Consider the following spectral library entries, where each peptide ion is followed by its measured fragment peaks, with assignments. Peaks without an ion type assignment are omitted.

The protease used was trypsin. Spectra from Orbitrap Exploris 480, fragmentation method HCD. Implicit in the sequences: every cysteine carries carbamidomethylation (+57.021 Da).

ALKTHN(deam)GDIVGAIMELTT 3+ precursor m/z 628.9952
102.055	100 (y1-H2O)
104.053	37 (imm M)
110.071	30 (imm H)
120.065	65 (y1)
157.133	49 (a2)
185.128	21 (b2)
203.102	42 (y2-H2O)
221.112	82 (y2)
419.706	39 (b8 2+)
467.241	19 (b9-H2O 2+)
589.810	99 (b12 2+)
646.353	86 (b13 2+)
711.874	38 (b14 2+)
776.398	54 (b15 2+)
776.893	60 (b15 2+ M+1)
817.403	19 (y8-H2O)
951.490	18 (b9)
1107.577	20 (b11)
1178.605	34 (b12)
Confidence in the match: highly likely, 90%

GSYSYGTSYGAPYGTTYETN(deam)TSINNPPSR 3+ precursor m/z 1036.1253
136.076	34 (imm Y)
175.120	8 (y1)
200.140	9 (IN-CO internal)
228.134	5 (IN internal)
265.118	4 (TY internal)
290.114	5 (b3-H2O)
308.126	5 (b3)
359.204	11 (y3)
377.145	7 (b4-H2O)
395.158	8 (b4)
419.194	4 (PYGT internal)
439.236	4 (y4-NH3)
456.258	100 (y4)
540.214	5 (b5-H2O)
570.301	26 (y5)
684.345	19 (y6)
698.281	7 (b7-H2O)
785.314	7 (b8-H2O)
797.434	12 (y7)
884.463	14 (y8)
985.509	13 (y9)
997.971	7 (y18-H2O 2+)
998.461	15 (y18-NH3 2+)
1006.965	24 (y18 2+)
1033.980	4 (y19-NH3 2+)
1076.448	16 (b11-H2O)
1094.451	10 (b11)
1100.533	16 (y10)
1183.556	7 (y11-H2O)
1201.584	24 (y11)
1312.603	4 (y12-H2O)
1313.617	5 (y12-NH3)
1330.623	16 (y12)
1354.556	3 (b13)
1493.686	9 (y13)
1594.733	5 (y14)
Confidence in the match: almost certain, 98%